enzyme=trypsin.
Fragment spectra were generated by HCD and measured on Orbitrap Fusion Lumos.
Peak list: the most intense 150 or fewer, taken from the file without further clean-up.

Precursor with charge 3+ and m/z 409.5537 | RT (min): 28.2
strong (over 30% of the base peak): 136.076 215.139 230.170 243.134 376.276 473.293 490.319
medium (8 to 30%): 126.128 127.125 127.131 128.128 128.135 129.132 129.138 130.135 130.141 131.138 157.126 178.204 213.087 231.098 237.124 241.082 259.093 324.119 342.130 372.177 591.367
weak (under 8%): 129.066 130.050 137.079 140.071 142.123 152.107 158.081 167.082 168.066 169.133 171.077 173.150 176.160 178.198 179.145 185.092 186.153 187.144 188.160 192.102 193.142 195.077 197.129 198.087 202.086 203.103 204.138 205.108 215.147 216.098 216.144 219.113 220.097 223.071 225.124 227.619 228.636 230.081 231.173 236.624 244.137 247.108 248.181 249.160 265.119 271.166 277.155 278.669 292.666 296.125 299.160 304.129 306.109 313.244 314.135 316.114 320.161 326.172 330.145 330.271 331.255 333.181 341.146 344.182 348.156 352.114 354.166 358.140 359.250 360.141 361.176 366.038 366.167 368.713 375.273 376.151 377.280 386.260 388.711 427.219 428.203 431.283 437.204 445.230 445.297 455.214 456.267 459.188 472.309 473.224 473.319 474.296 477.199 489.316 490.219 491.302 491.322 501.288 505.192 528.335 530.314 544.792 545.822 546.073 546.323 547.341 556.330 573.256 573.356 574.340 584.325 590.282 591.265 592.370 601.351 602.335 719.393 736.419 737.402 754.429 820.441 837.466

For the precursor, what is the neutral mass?
Mass (neutral) 1225.639 Da, computed as (m/z − 1.00728) × 3.

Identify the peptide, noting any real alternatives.
LEETYTNK[TMT6plex], near certain

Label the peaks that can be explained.
m/z 126.128: tag reporter
m/z 127.125: tag reporter
m/z 127.131: tag reporter
m/z 128.128: tag reporter
m/z 128.135: tag reporter
m/z 129.132: tag reporter
m/z 129.138: tag reporter
m/z 130.135: tag reporter
m/z 130.141: tag reporter
m/z 131.138: tag reporter
m/z 136.076: Imm-Y
m/z 137.079: Imm-Y iso1
m/z 198.087: int. TN-18
m/z 203.103: int. ET-28
m/z 213.087: int. ET-18
m/z 215.139: a2
m/z 216.098: int. TN
m/z 216.144: a2 iso1
m/z 225.124: b2-18
m/z 230.170: cleaved tag
m/z 231.098: int. ET
m/z 231.173: cleaved tag iso1
m/z 237.124: int. TY-28
m/z 241.082: int. EE-18
m/z 243.134: b2
m/z 244.137: b2 iso1
m/z 247.108: int. TY-18
m/z 259.093: int. EE
m/z 265.119: int. TY
m/z 342.130: int. EET-18
m/z 344.182: a3
m/z 348.156: int. TYT-18
m/z 354.166: b3-18
m/z 359.250: y1-17
m/z 360.141: int. EET
m/z 366.167: int. TYT
m/z 368.713: y4-18(2+)
m/z 372.177: b3
m/z 376.276: y1
m/z 377.280: y1 iso1
m/z 445.230: a4
m/z 455.214: b4-18
m/z 472.309: y2-18
m/z 473.224: b4
m/z 473.293: y2-17
m/z 474.296: y2-17 iso1
m/z 490.319: y2
m/z 491.322: y2 iso1
m/z 573.356: y3-18
m/z 574.340: y3-17
m/z 591.367: y3
m/z 592.370: y3 iso1
m/z 736.419: y4-18
m/z 737.402: y4-17
m/z 754.429: y4
m/z 837.466: y5-18

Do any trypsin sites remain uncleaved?
No missed sites.

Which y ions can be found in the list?
y1, y2, y3 and y4.

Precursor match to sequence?
The error is 0.0 ppm, given a calculated m/z of 409.5537.